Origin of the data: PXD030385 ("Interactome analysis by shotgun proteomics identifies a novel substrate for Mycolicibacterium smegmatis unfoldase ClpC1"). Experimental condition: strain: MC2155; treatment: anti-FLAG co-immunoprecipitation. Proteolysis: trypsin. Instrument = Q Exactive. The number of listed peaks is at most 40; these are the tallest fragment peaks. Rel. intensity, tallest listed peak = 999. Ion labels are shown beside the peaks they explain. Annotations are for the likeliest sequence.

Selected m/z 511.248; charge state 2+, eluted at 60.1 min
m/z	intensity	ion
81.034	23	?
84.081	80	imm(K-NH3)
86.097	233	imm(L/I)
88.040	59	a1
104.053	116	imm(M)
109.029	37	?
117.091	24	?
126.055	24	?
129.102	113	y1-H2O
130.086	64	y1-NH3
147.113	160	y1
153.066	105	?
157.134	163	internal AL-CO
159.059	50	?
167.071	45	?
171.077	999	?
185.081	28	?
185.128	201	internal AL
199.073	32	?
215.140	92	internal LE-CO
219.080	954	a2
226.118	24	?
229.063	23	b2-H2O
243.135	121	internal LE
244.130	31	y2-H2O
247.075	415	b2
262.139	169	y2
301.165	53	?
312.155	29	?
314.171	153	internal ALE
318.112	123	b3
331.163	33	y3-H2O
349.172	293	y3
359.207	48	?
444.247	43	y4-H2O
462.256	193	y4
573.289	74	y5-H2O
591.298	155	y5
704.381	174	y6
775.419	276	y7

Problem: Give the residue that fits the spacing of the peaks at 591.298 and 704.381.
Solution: Gap of 113.083 observed, consistent with residue mass 113.084 for leucine or isoleucine (L/I).

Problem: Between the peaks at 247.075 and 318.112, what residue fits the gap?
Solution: It works out to 71.037, which fits alanine (A) (residue mass 71.037).

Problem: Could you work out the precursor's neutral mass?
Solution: From (m/z − 1.00728) × 2 we get 1020.481 Da.

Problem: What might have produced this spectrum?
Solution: {"DMALELSDK": 0.99}

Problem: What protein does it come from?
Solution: ATP-dependent Clp protease ATP-binding subunit ClpC1 (clpC1, A0R574), residues 746 to 754.